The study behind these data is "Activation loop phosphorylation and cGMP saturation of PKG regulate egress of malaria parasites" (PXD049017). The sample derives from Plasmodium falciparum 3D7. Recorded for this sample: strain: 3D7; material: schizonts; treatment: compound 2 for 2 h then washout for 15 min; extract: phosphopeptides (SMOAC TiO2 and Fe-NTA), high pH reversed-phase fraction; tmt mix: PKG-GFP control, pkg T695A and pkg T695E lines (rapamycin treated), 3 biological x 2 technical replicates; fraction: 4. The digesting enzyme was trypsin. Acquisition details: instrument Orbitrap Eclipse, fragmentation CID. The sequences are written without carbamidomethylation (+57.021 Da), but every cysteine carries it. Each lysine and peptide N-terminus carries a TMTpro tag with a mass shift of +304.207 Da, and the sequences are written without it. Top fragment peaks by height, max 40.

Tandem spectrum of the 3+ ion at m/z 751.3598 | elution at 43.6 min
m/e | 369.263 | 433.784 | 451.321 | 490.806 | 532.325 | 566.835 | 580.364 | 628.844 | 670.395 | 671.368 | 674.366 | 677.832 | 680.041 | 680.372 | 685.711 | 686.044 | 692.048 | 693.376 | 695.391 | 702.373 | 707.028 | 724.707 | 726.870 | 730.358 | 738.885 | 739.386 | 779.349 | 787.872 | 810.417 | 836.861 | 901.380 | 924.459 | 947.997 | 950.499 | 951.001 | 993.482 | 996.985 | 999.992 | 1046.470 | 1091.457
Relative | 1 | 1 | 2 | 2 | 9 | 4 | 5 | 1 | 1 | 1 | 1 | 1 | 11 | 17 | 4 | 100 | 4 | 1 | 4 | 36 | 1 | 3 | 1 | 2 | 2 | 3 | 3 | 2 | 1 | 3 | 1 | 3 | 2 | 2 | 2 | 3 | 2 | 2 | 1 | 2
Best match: KENT(ph)S(ph)NDDEK
Match confidence: 0.99
Mods: phosphorylation on T4 and phosphorylation on S5
Theoretical neutral mass: 2251.0592 Da
Share of listed intensity explained: 18%
Cleavages seen: 9 of 9
Source protein: Uncharacterized protein (PF3D7_1467600, A0A144A2Q6)
Position in protein: 968-977
Neutral mass: 2251.058 Da
Order not shown by the fragments: none
Fragment assignments: y1 451.32, y2 580.36, y3 695.39, y4 810.42, y5 924.46, y6 1091.46, b1++ 369.26, b2++ 433.78, b3++ 490.81, b7++ 779.35, b8++ 836.86, b9++ 901.38, y6-H3PO4 993.48, b4-H3PO4++ 532.33, b7-H3PO4++ 730.36, b8-H3PO4++ 787.87